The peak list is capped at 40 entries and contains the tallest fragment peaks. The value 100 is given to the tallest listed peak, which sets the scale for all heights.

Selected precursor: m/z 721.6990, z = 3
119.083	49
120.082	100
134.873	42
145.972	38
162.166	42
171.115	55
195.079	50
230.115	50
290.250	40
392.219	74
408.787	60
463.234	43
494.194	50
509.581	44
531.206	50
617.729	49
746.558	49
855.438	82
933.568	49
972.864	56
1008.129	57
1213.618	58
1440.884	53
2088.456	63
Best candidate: TPTMKPSPSQNRRSSDTGSK as its M+1 isotope (about even, 55%); or anything else (about even, 45%)
Peak identities:
119.083	49 (?)
120.082	100 (?)
134.873	42 (?)
145.972	38 (?)
162.166	42 (?)
171.115	55 (a2)
195.079	50 (?)
230.115	50 (?)
290.250	40 (?)
392.219	74 (y4)
408.787	60 (?)
463.234	43 (?)
494.194	50 (?)
509.581	44 (?)
531.206	50 (?)
617.729	49 (?)
746.558	49 (?)
855.438	82 (?)
933.568	49 (?)
972.864	56 (?)
1008.129	57 (?)
1213.618	58 (?)
1440.884	53 (?)
2088.456	63 (?)

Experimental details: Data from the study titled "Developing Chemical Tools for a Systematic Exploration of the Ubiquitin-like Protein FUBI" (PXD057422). The analysed material came from Homo sapiens. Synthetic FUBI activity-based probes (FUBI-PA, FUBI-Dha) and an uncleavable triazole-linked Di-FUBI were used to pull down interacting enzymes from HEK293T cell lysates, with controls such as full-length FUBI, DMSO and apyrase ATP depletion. The sample: strain: HEK293T; material: cell lysate pulldown; extract: neutravidin affinity pulldown. Proteins were digested with trypsin. Acquisition instrument: Orbitrap Exploris 480. Note that fragments of known charge are reported as if singly charged.